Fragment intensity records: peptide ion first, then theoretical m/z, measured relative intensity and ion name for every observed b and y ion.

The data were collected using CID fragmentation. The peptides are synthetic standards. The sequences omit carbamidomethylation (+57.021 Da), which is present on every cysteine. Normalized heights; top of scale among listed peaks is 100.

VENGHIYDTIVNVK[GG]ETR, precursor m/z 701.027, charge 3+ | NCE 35
229.118 <3> (b2) / 269.124 <2> (b5^2+) / 276.167 <24> (y2) / 324.177 <3> (y4^2+) / 325.666 <2> (b6^2+) / 343.161 <4> (b3)
373.711 <11> (y5^2+) / 400.183 <2> (b4) / 405.209 <27> (y3) / 407.198 <1> (b7^2+) / 430.733 <24> (y6^2+) / 464.712 <5> (b8^2+)
480.267 <25> (y7^2+) / 515.235 <15> (b9^2+) / 537.242 <6> (b5) / 571.777 <39> (b10^2+) / 587.333 <20> (y9^2+) / 621.312 <22> (b11^2+)
644.846 <14> (y10^2+) / 647.347 <97> (y4) / 650.326 <11> (b6) / 678.333 <32> (b12^2+) / 726.378 <7> (y11^2+) / 727.867 <33> (b13^2+)
746.416 <35> (y5) / 782.920 <7> (y12^2+) / 813.389 <8> (b7) / 848.936 <7> (b14^2+) / 851.450 <15> (y13^2+) / 860.458 <100> (y6)
879.960 <4> (y14^2+) / 913.458 <22> (b15^2+) / 928.416 <20> (b8) / 936.982 <11> (y15^2+) / 959.527 <47> (y7) / 963.981 <13> (b16^2+)
1001.503 <5> (y16^2+) / 1029.464 <26> (b9) / 1072.611 <3> (y8) / 1142.548 <47> (b10) / 1241.616 <20> (b11) / 1355.659 <4> (b12)
1454.727 <6> (b13)

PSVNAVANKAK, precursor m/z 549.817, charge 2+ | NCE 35
185.092 <11> (b2) / 218.150 <9> (y2) / 266.166 <17> (y5^2+) / 284.160 <7> (b3) / 315.700 <3> (y6^2+) / 346.245 <7> (y3)
398.203 <13> (b4) / 408.240 <7> (y8^2+) / 441.246 <9> (b9^2+) / 457.775 <49> (y9^2+) / 460.288 <22> (y4) / 469.241 <21> (b5)
476.764 <15> (b10^2+) / 501.291 <44> (y10^2+) / 531.325 <100> (y5) / 568.309 <15> (b6) / 630.393 <58> (y6) / 639.346 <8> (b7)
701.430 <39> (y7) / 753.389 <5> (b8) / 815.473 <43> (y8) / 881.484 <10> (b9) / 914.542 <23> (y9) / 952.521 <19> (b10)
1001.574 <8> (y10)

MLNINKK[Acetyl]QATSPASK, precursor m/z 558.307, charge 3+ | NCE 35
245.132 <10> (b2) / 359.175 <8> (b3) / 402.235 <4> (y4) / 442.755 <5> (b7^2+) / 472.259 <7> (b4) / 480.261 <2> (y9^2+)
489.267 <5> (y5) / 506.784 <16> (b8^2+) / 542.303 <14> (b9^2+) / 544.309 <3> (y10^2+) / 586.302 <2> (b5) / 590.314 <18> (y6)
592.826 <6> (b10^2+) / 601.330 <29> (y11^2+) / 636.342 <1> (b11^2+) / 657.872 <17> (y12^2+) / 661.352 <18> (y7) / 714.894 <100> (y13^2+)
763.903 <1> (b14^2+) / 771.436 <13> (y14^2+) / 789.410 <6> (y8) / 884.502 <2> (b7)

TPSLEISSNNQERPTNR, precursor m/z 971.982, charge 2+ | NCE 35
390.210 <1> (y3) / 399.224 <1> (b4) / 487.262 <54> (y4) / 528.266 <9> (b5) / 608.295 <4> (y10^2+) / 641.350 <4> (b6)
643.363 <37> (y5) / 651.811 <4> (y11^2+) / 708.353 <54> (y12^2+) / 728.383 <7> (b7) / 772.406 <9> (y6) / 815.415 <4> (b8)
827.905 <3> (b15^2+) / 829.416 <6> (y14^2+) / 872.932 <100> (y15^2+) / 884.927 <7> (b16^2+) / 900.465 <7> (y7) / 921.459 <18> (y16^2+)
929.457 <10> (b9) / 1014.508 <3> (y8) / 1043.500 <4> (b10) / 1128.550 <3> (y9) / 1171.559 <3> (b11) / 1215.583 <4> (y10)
1300.602 <15> (b12) / 1302.615 <3> (y11) / 1415.699 <3> (y12) / 1456.703 <28> (b13) / 1654.803 <3> (b15) / 1768.846 <18> (b16)